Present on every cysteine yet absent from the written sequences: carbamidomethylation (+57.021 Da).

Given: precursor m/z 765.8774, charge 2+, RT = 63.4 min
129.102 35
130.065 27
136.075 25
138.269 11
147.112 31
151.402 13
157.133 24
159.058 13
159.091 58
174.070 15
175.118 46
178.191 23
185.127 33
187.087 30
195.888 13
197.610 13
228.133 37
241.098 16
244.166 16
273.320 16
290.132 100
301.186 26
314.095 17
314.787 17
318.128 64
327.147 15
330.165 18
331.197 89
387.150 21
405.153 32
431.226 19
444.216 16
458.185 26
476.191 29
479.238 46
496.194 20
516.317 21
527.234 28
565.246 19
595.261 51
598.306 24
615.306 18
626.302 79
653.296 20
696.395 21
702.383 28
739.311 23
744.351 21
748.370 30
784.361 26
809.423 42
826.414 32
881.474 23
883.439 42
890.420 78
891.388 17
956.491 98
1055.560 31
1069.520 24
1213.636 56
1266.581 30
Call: MWSAVFGGGAHVPSK (high, 99%)
Calculated mass: 1529.7449 Da
Precursor mass error: -3.0 ppm
Intensity explained: 38%
Bonds covered: 7 of 14
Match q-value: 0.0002
Protein match: DmX-like protein 1 (DMXL1, Q9Y485)
Organism: Homo sapiens
Neutral mass: 1529.740 Da
Ion assignments: 290.13 [a2], 956.49 [y10], 331.20 [y3], 318.13 [b2], 159.09 [immonium W], 1213.64 [y13], 809.42 [y9], 129.10 [y1-H2O], 405.15 [b3], 1055.56 [y11], 147.11 [y1], 476.19 [b4], 458.19 [b4-H2O], 598.31 [y13-H2O++], 387.15 [b3-H2O]

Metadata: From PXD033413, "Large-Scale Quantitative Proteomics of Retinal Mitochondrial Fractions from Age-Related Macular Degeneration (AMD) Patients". Species: Homo sapiens. Experimental condition: material: retinal pigment epithelium, organelle-enriched fraction; clinical group: no AMD (Minnesota Grading System stage 1). enzyme=trypsin. The spectra were recorded on Orbitrap Fusion Lumos.